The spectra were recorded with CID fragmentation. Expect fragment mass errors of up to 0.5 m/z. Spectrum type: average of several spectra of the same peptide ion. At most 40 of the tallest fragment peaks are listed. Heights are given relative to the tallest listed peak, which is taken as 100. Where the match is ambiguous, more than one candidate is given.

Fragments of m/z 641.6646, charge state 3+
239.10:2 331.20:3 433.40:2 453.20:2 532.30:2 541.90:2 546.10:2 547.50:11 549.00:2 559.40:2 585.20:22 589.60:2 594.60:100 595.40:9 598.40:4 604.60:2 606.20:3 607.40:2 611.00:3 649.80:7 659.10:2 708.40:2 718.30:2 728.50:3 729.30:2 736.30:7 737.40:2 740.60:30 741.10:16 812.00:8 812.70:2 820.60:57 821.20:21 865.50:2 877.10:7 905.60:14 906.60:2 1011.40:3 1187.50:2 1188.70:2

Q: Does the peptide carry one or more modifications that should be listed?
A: Yes. To report: carbamidomethylation on C4.

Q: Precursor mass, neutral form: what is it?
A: The m/z less the proton mass (1.00728), all multiplied by 3, is 1921.972 Da.

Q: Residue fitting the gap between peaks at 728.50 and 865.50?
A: The distance between the peaks is 137.00, which fits the residue mass of histidine (H), 137.06.

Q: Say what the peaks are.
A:
331.20: y3
728.50: y8
865.50: y9
546.10: y11²⁺
594.60: y12²⁺
659.10: y13²⁺
740.60: y14²⁺
820.60: y15²⁺
547.50: y15³⁺
877.10: y16²⁺
905.60: y17²⁺
736.30: b6
598.40: b10²⁺
649.80: y13-H2O²⁺
718.30: b6-H2O
585.20: y16³⁺ or y12-H2O²⁺
737.40: b6 13C

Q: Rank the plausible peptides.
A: IGIC[Carbamidomethyl]YEPPQHVPGSGIAK
Assignment confidence: high

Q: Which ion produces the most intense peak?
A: The peak at m/z 594.60 belongs to y12²⁺, i.e. the last 12 residues (PPQHVPGSGIAK), charge 2+.

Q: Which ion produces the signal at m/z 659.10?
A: Ion y13²⁺ is the peak at m/z 659.10: the last 13 residues (EPPQHVPGSGIAK), charge 2+.

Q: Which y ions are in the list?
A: y3, y8, y9, y11, y12, y13, y14, y15, y16 and y17.